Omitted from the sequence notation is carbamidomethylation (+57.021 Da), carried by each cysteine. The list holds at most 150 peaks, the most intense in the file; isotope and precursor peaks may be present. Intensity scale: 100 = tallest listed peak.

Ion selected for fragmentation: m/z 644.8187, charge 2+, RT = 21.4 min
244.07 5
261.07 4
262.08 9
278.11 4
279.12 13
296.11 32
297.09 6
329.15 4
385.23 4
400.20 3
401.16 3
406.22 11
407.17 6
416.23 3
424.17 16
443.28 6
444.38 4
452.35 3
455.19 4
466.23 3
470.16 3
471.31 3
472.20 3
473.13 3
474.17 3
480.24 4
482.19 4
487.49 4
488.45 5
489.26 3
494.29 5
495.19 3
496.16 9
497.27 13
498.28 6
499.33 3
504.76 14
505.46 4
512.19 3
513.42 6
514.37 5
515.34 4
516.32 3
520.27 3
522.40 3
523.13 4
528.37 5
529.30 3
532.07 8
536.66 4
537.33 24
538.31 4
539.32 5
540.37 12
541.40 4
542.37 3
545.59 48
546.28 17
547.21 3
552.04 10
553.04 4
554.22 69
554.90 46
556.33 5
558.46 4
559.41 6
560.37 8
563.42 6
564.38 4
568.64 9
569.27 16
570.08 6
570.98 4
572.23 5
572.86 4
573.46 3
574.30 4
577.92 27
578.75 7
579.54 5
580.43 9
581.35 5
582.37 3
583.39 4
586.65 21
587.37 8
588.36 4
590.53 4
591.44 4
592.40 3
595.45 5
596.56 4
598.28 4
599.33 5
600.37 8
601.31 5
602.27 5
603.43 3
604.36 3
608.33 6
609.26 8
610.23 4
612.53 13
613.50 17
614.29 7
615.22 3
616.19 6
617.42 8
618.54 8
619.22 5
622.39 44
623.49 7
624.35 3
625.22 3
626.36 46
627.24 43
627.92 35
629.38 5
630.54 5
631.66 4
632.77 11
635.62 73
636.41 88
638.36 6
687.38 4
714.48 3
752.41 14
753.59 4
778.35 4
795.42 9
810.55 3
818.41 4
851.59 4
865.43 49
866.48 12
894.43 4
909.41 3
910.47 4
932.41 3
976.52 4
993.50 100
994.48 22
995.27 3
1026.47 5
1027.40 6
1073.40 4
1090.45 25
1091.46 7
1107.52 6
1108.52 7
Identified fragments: 296.11 is y(2), 424.17 is y(3), 537.33 is y(4), 795.42 is y(7), 932.41 is y(8), 1090.45 is y(10), 494.29 is b(5), 638.36 is b(7), 752.41 is b(8), 865.43 is b(9), 993.50 is b(10), 497.27 is b(10)++, 1107.52 is b(11), 554.22 is b(11)++, 278.11 is y(2)-H2O, 279.12 is y(2)-NH3, 406.22 is y(3)-H2O, 520.27 is y(4)-NH3, 778.35 is y(7)-NH3, 466.23 is a(5), 635.62 is prec-H2O++, 538.31 is y(4) 13C, 753.59 is b(8) 13C, 866.48 is b(9) 13C, 994.48 is b(10) 13C, 1091.46 is y(10) 13C
Candidate peptides: {"VVSAHGSNLQNY": 0.99}
Modified residues: none; Elemental formula: C55H85N17O19; Monoisotopic mass: 1287.6208 Da; Share of listed intensity explained: 35%; Bonds covered: 8 of 11; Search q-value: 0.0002

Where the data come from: Sample details: run type: standard; material: synthetic tryptic peptide pool. Fragment spectra were generated by CID and measured on Orbitrap Fusion ETD. The fragment scans are low resolution (about ±0.5 m/z). Material: synthetic peptides.